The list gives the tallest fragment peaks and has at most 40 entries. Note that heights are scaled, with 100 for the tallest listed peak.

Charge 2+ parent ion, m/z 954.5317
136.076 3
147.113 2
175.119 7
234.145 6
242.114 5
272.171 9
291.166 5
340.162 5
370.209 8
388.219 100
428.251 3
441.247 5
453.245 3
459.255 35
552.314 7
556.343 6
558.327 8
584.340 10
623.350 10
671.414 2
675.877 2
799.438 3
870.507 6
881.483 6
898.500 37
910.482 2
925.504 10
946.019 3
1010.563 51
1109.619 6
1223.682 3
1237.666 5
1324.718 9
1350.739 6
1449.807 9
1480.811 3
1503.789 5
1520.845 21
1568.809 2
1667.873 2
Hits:
#1 KLGEGVTNVPGGQLVAPGSK, 99%
Modifications: none
Chemical formula: C83H142N24O27
Bond coverage: 12 of 19
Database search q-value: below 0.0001
Organism: Myxococcus xanthus
Stretches of unproven order: K1-E4, G5-V6, P10-Q13
Peaks accounted for: y1 at 147.113, y2 at 234.145, internal PGS at 242.114, y3 at 291.166, internal PGGQ at 340.162, y4-H2O at 370.209, y4 at 388.219, b4 at 428.251, y5-H2O at 441.247, internal PGGQL at 453.245, y5 at 459.255, internal PGGQLV at 552.314, a6 at 556.343, y6 at 558.327, b6 at 584.340, y7 at 671.414, b14^2 at 675.877, b8 at 799.438, a9 at 870.507, b19^2 at 881.483, b9 at 898.500, precursor-NH3^2 at 946.019, y11 at 1010.563, y12 at 1109.619, y13 at 1223.682, b13 at 1237.666, y14 at 1324.718, b14 at 1350.739, b15 at 1449.807, y16 at 1480.811, b16 at 1520.845

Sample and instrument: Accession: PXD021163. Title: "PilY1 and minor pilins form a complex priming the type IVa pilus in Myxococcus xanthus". This sample is of Myxococcus xanthus DK 1622 origin. Sample conditions: strain: DK1622 derivative. Enzyme used for proteolysis: trypsin. Instrument of acquisition: Q Exactive.